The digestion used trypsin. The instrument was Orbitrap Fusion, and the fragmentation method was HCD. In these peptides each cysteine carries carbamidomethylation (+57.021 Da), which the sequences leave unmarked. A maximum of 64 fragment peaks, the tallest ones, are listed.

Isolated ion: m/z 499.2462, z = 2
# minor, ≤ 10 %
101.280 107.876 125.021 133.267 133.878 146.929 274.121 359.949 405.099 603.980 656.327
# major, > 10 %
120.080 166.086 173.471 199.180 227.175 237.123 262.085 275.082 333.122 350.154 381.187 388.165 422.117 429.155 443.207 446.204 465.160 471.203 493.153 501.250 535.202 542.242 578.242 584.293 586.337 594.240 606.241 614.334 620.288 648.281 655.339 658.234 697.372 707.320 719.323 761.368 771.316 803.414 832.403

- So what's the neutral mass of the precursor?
  996.478 Da, from (m/z − 1.00728) × 2.

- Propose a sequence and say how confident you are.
  LIICGGM(+15.99)AF
Assignment confidence: confident, 99%

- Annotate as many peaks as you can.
    166.086 y1
  237.123 y2
  658.234 y6
  771.316 y7
  227.175 b2
  614.334 b6
  761.368 b7
  832.403 b8
  707.320 y7-CH4SO
  697.372 b7-CH4SO
  199.180 a2
  586.337 a6
  262.085 internal-GGM(+15.99)
  274.121 internal-IC
  275.082 internal-CGG
  333.122 internal-GGM(+15.99)A
  388.165 internal-ICGG
  422.117 internal-CGGM(+15.99)
  120.080 imm F